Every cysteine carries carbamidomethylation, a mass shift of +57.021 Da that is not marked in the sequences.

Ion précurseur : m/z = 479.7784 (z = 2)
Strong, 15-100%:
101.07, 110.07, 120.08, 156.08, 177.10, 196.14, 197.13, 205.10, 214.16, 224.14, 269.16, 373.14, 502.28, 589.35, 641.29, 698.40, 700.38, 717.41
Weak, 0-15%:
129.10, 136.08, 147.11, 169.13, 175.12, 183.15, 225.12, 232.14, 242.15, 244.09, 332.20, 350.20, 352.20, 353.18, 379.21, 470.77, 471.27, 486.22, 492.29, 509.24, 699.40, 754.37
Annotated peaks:
- a1, 101.07
- Imm-F, 120.08
- y1, 175.12
- internal FG-CO, 177.10
- internal FG, 205.10
- a2, 214.16
- b2-H2O, 224.14
- b2-NH3, 225.12
- y2, 232.14
- b2, 242.15
- b3-H2O, 352.20
- b3-NH3, 353.18
- y3, 379.21
- precursor-H2O(2+), 470.77
- precursor-NH3(2+), 471.27
- y4, 492.29
- y5, 589.35
- y6-NH3, 700.38
- y6, 717.41
Sequences that fit:
1) QLQPLFGR, very high
Modifications: none
Bonds covered: 6 of 7
Precursor neutral mass: 957.542 Da

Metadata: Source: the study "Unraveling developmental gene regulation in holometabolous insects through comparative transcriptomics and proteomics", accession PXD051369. In terms of species, the sample is from Bombyx mori. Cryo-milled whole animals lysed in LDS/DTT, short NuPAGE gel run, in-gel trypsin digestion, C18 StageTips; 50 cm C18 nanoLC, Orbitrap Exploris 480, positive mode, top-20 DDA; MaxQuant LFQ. The sample: material: whole animal; time: pupa, day 3 post-pupation; stage: pupa. enzyme=trypsin. Data were collected with HCD fragmentation on Orbitrap Exploris 480.